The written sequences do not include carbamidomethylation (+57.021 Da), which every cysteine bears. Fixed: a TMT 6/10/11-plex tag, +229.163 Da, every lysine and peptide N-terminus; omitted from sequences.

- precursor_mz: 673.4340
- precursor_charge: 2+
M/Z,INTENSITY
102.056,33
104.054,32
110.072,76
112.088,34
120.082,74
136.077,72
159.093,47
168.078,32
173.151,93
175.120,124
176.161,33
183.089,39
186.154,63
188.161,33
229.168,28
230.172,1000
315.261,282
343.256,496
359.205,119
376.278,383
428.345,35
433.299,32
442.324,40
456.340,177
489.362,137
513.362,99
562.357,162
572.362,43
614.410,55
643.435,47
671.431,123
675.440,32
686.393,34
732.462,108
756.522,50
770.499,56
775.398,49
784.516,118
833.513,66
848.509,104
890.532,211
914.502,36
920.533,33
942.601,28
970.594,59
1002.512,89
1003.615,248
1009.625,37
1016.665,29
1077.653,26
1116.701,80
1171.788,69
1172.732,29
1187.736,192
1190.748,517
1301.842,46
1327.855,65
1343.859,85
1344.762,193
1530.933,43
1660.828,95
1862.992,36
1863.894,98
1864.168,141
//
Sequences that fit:
* LLGTGLWK (confidence 99%)
Precursor error: -0.0 ppm; Bonds covered: 7 of 7; Source protein: NADH dehydrogenase chain L (nuoL, Q0KCR9); Location: 628-635; Observed mass: 1344.853 Da; Residues whose order the peaks leave open: none
Ion assignments: 159.093: W immonium; 230.172: intact tag; 315.261: a1; 343.256: b1; 376.278: y1; 428.345: a2; 456.340: b2; 513.362: b3; 562.357: y2; 614.410: b4; 643.435: a5; 671.431: b5; 675.440: y3; 732.462: y4; 756.522: a6; 784.516: b6; 833.513: y5; 890.532: y6; 942.601: a7; 970.594: b7; 1003.615: y7

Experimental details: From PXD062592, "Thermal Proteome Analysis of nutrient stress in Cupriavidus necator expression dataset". Sample origin: Cupriavidus necator H16. Conditions of this sample: strain: H16; material: cells. Protease used: trypsin. Source instrument: Q Exactive. Charge deconvolution was applied to those fragments whose charge was readable.